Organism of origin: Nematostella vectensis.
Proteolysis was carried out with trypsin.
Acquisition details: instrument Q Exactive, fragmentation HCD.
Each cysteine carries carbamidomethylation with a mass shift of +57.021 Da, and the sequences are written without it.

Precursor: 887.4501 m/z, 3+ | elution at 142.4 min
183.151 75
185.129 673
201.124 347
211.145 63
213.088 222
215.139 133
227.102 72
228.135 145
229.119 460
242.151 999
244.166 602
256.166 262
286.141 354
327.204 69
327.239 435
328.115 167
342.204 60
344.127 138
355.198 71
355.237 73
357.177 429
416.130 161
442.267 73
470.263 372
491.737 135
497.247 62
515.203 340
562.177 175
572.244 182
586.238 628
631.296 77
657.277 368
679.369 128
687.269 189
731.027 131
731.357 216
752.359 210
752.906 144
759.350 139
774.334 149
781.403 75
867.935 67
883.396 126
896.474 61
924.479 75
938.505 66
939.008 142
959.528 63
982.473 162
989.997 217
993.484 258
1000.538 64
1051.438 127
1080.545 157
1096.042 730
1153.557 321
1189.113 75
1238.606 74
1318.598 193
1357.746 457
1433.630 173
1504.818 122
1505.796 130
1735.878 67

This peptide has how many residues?
It has 23 residues.

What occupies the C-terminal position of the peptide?
That is lysine (K).

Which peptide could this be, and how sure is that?
LAGLDPDMLDDFPFLLKQEEEPK (prob. 99%)

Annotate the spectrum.
244.166 -> y2 | 631.296 -> y5 | 759.350 -> y6 | 1000.538 -> y8 | 1357.746 -> y11 | 679.369 -> y11^2 | 1504.818 -> y12 | 752.906 -> y12^2 | 867.935 -> y14^2 | 924.479 -> y15^2 | 989.997 -> y16^2 | 1096.042 -> y18^2 | 1153.557 -> y19^2 | 1238.606 -> y21^2 | 185.129 -> b2 | 242.151 -> b3 | 355.237 -> b4 | 470.263 -> b5 | 355.198 -> y3-18 | 327.239 -> a4 | 442.267 -> a5 | 286.141 -> int(GLD) | 328.115 -> int(DPD) | 344.127 -> int(PDM) | 357.177 -> int(AGLD) | 572.244 -> int(PDMLD) | 687.269 -> int(PDMLDD)

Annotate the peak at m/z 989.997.
Ion y16^2 is the peak at m/z 989.997: the last 16 residues (MLDDFPFLLKQEEEPK), charge 2+.

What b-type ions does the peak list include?
b2, b3, b4 and b5.